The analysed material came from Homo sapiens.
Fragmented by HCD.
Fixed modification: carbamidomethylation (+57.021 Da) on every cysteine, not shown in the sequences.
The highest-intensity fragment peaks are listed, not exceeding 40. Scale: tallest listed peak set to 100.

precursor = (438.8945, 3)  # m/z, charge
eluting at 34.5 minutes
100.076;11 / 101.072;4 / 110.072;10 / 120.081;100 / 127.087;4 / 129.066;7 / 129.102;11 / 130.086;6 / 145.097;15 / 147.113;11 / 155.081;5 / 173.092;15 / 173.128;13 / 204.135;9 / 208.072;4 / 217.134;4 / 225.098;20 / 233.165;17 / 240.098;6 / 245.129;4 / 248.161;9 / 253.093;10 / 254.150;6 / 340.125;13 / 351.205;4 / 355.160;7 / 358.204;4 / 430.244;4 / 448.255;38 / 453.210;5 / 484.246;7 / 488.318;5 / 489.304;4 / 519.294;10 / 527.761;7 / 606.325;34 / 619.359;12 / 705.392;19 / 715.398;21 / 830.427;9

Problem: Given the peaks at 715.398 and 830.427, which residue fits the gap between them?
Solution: Observed difference: 115.029. Matching residue: aspartate (D). Residue mass: 115.027.

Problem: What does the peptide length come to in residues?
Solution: The peptide is 11 residues long.

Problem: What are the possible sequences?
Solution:
1) FLSHDPEQLTK - very high, 99%

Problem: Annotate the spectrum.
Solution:
ion	m/z
y1	147.113
y2	248.161
y4	489.304
y6	715.398
y6(2+)	358.204
y7	830.427
y8(2+)	484.246
y9(2+)	527.761
y1-18	129.102
y1-17	130.086
a2	233.165
internal SH	225.098
internal HD	253.093
internal SHD	340.125
internal PEQ	355.160
internal LSHD	453.210
imm(Q)	101.072
imm(H)	110.072
imm(F)	120.081

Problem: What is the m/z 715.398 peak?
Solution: m/z 715.398 corresponds to y6, i.e. the last 6 residues (PEQLTK), charge 1+.